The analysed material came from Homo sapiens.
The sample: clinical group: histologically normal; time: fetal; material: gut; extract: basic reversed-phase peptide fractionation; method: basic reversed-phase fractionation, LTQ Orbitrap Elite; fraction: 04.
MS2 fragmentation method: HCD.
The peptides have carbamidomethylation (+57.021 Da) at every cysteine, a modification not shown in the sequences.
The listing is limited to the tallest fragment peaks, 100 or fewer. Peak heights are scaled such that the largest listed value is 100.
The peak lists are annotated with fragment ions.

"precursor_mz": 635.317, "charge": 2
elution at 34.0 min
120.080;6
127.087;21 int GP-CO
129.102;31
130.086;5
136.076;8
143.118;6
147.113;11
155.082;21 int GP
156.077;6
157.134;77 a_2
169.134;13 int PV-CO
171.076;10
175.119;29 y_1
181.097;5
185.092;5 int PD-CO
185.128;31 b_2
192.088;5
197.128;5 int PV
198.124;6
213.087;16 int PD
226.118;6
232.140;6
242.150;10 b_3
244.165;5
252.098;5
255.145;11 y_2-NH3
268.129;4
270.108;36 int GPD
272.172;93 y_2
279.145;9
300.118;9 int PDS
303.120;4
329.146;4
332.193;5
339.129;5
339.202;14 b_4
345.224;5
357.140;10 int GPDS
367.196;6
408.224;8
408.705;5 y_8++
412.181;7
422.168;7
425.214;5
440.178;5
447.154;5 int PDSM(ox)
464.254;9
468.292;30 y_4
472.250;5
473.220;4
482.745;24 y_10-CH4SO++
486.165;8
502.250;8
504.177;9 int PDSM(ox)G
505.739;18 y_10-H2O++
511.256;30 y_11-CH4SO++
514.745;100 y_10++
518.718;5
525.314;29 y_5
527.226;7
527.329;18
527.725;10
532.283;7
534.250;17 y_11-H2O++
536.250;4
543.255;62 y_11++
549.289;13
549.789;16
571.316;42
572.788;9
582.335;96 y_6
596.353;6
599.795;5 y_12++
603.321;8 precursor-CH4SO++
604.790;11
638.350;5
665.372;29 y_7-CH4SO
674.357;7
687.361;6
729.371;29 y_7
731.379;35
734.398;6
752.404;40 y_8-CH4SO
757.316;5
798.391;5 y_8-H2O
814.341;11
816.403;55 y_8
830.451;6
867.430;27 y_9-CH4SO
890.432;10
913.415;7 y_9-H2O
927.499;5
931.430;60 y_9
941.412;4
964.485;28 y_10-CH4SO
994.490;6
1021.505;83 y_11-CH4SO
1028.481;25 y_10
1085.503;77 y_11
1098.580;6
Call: ALGPDSM(ox)GGPVPR
Certainty: 99%
Mods: oxidation on M7
Formula: C53H88N16O18S
Share of listed intensity explained: 73%
Backbone bonds with an ion: 11 of 12
Precursor neutral mass: 1268.619 Da
Stretches of unproven order: P10-V11